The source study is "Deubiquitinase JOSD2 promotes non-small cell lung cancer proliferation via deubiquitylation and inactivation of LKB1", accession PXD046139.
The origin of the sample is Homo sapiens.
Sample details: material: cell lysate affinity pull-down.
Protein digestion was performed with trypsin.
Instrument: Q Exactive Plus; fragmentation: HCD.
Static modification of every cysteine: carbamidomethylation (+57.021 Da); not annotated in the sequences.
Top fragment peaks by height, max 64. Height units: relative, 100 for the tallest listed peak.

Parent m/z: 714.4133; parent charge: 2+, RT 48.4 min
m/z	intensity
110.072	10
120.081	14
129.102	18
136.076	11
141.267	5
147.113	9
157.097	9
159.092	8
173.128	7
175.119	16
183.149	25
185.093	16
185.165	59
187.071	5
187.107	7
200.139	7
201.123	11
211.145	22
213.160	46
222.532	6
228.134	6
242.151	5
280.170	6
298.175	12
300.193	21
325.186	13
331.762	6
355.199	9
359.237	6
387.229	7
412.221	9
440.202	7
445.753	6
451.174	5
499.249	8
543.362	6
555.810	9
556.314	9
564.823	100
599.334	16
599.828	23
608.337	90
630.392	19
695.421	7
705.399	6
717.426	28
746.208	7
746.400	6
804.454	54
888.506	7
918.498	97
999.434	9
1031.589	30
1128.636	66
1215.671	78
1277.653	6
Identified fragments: 157.097 SP-CO internal; 175.119 y1; 183.149 PL-CO internal; 185.093 SP internal; 185.165 a2; 187.107 VS internal; 200.139 LN-CO internal; 211.145 PL internal; 213.160 b2; 228.134 LN internal; 298.175 SPL internal; 300.193 b3; 325.186 PLN internal; 359.237 y3; 412.221 SPLN internal; 499.249 PLNSS internal; 543.362 y5; 555.810 y11-H2O(2+); 556.314 y11-NH3(2+); 564.823 y11(2+); 599.334 y12-H2O(2+); 599.828 y12-NH3(2+); 608.337 y12(2+); 630.392 y6; 705.399 prec-H2O(2+); 717.426 y7; 804.454 y8; 918.498 y9; 1031.589 y10; 1128.636 y11; 1215.671 y12
Likeliest peptide: IVSPLNSSSALALR 0.99
Mods: none; Error: -1.6 ppm; Bonds covered: 10 of 13; Protein's organism: Homo sapiens; Measured neutral mass: 1426.812 Da; Specificity: one end was not made by the enzyme; Order not fixed by the main ion series: I1-V2, A10-L11, A12-L13